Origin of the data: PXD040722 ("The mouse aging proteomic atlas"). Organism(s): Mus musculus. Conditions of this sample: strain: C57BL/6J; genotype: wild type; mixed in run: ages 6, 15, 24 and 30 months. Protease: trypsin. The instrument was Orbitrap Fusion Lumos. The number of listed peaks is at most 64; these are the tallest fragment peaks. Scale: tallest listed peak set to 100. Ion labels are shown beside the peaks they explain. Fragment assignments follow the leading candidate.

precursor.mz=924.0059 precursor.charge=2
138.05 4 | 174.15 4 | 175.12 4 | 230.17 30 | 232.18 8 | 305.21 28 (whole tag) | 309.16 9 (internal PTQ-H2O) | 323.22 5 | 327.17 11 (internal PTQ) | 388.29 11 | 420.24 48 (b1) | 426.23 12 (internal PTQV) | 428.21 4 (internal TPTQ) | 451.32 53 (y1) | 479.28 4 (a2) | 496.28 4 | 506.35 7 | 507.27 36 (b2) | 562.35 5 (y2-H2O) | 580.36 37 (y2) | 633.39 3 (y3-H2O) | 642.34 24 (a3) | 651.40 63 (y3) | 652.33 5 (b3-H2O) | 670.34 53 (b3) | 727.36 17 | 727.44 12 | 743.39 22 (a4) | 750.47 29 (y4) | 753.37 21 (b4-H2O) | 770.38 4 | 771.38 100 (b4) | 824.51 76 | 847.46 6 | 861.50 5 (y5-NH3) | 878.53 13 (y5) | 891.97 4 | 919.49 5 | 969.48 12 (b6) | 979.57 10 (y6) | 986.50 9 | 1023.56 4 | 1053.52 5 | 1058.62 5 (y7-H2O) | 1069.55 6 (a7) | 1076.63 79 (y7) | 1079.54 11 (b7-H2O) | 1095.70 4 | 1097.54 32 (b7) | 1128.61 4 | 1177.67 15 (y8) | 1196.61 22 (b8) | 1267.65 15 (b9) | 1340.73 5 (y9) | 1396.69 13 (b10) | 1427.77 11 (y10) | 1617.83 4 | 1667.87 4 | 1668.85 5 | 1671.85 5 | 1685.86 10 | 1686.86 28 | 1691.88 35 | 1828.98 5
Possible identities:
1. [TMTpro]-DSYTPTQVAEK[TMTpro] | 99%
Molecular formula: C69[13C]14H133N15[15N]4O27 | Mass error: +0.2 ppm | Matched intensity: 72% | Backbone bonds with an ion: 10 of 10 | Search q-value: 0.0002 | From protein: Glutamine-dependent NAD(+) synthetase (Nadsyn1, Q711T7) | Protein positions: 625-635 | Residues whose order the peaks leave open: none